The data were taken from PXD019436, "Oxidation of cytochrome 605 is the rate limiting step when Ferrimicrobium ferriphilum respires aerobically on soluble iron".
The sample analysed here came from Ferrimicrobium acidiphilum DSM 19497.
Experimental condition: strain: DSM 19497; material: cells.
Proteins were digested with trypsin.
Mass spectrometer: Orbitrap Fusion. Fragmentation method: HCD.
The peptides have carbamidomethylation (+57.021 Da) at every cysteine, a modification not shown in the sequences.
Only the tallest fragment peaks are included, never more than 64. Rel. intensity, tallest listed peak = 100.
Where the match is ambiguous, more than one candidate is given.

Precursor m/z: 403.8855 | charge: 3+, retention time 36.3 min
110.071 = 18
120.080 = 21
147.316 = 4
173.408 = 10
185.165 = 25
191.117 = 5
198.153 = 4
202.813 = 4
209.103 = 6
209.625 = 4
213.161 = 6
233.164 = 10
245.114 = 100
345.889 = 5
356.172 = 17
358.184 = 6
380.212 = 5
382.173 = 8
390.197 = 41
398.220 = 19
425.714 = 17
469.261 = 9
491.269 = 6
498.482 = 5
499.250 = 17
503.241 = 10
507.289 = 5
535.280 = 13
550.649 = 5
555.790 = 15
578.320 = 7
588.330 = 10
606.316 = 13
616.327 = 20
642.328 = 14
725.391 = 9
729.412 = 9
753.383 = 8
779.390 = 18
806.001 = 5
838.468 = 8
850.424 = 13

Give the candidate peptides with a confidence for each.
VLFAHFLHPE, 0.99

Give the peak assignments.
mz,ion
110.071,H immonium
120.080,F immonium
185.165,a2
209.103,int(AH)
213.161,b2
245.114,y2
356.172,int(FAH)
382.173,y3
390.197,y6++
398.220,int(HFL)
425.714,y7++
469.261,int(LFAH)
499.250,y8++
503.241,int(FAHF)
535.280,int(HFLH)
555.790,y9++
642.328,y5
779.390,y6
850.424,y7

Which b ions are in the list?
b2.

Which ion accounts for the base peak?
m/z 245.114: y2, the last 2 residues (PE), charge 1+.

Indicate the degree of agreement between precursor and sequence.
A theoretical m/z of 403.8854 puts the error at +0.4 ppm.